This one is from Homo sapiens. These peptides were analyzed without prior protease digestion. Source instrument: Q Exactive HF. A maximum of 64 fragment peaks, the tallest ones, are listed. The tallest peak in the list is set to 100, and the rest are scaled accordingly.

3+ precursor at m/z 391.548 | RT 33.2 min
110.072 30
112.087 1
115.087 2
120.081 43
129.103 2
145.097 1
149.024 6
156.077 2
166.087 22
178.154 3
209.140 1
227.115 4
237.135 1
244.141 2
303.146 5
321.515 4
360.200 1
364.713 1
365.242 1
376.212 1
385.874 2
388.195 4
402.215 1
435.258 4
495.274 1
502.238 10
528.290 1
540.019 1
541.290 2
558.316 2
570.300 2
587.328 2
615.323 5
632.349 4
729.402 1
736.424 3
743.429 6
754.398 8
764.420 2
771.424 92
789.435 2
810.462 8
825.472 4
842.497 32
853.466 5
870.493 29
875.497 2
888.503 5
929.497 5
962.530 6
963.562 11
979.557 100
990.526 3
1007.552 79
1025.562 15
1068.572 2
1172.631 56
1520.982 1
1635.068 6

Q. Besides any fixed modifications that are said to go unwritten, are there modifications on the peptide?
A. No reportable modification.

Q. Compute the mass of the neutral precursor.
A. In daltons, 1171.622, from (m/z − 1.00728) × 3.

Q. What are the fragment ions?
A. 166.09 = y1 +F, 303.15 = y2 +H, 402.22 = y3 +V, 558.32 = y4 +R, 929.50 = y8, 244.14 = b2 +SR, 388.20 = b4 +GS, 502.24 = b5 +N, 615.32 = b6 +L, 771.42 = b7 +R, 870.49 = b8 +V, 1007.55 = b9 +H, 541.29 = y4-NH3, 1068.57 = y9-NH3, 227.12 = b2-NH3, 754.40 = b7-NH3, 853.47 = b8-NH3, 990.53 = b9-NH3, 495.27 = b9-H2O++, 360.20 = a4, 587.33 = a6, 743.43 = a7, 842.50 = a8, 979.56 = a9, 385.87 = precursor-NH3+++, 1172.63 = precursor, 209.14 = int(VH-CO), 237.14 = int(VH), 110.07 = imm. H, 112.09 = imm. R-NH3, 120.08 = imm. F

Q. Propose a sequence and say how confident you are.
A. SRGSNLRVHF 99%

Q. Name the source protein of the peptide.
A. Large ribosomal subunit protein uL22 (RPL17, P18621), residues 17 to 26.